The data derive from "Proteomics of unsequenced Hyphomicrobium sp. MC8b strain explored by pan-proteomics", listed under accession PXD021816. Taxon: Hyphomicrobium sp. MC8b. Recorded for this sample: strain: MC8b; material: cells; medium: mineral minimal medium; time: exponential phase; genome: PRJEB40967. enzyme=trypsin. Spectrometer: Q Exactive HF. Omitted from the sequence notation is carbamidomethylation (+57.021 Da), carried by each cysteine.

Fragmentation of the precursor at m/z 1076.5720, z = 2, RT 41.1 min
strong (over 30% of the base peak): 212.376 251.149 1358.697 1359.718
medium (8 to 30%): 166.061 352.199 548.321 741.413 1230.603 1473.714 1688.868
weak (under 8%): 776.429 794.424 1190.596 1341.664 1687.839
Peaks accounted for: 741.413 is y6, 1190.596 is y10, 1358.697 is y12 +PA, 1473.714 is y13 +D, 1687.839 is y15 +TI, 251.149 is b2 +IH, 352.199 is b3 +T, 794.424 is b7, 1341.664 is y12-NH3, 548.321 is b5-H2O, 776.429 is b7-H2O
Proposed peptide: IHTLTIDPATGYQPFHGRK
ID confidence: highly likely
Precursor error: +3.2 ppm; Bond coverage: 7 of 18; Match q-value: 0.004; Residues the ladder does not order: I1-H2, T5-I6, P8-A9, T10-Q13, P14-K19